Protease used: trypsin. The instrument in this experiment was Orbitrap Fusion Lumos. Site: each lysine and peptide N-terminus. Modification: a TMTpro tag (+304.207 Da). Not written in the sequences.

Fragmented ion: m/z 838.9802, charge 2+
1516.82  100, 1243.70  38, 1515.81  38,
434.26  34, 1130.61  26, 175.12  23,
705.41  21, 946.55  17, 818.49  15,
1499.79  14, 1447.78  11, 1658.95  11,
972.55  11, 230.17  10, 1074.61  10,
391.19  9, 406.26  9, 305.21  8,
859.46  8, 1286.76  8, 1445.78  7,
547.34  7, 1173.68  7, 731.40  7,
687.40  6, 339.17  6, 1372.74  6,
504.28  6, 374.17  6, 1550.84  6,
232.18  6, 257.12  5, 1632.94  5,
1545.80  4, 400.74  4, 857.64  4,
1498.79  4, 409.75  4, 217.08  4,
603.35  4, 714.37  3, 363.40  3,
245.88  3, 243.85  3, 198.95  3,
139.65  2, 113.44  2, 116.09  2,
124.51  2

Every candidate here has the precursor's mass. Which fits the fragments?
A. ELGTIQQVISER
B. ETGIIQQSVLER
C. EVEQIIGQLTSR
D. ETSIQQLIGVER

A

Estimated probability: 0.99
Peaks accounted for:
175.12	y1
391.19	y3
504.28	y4
603.35	y5
731.40	y6
859.46	y7
972.55	y8
1130.61	y10
1243.70	y11
434.26	b1
547.34	b2
705.41	b4
818.49	b5
946.55	b6
1074.61	b7
1173.68	b8
1286.76	b9
374.17	y3-NH3
714.37	y6-NH3
687.40	b4-H2O
406.26	a1
217.08	int. SE
257.12	int. QQ
305.21	whole tag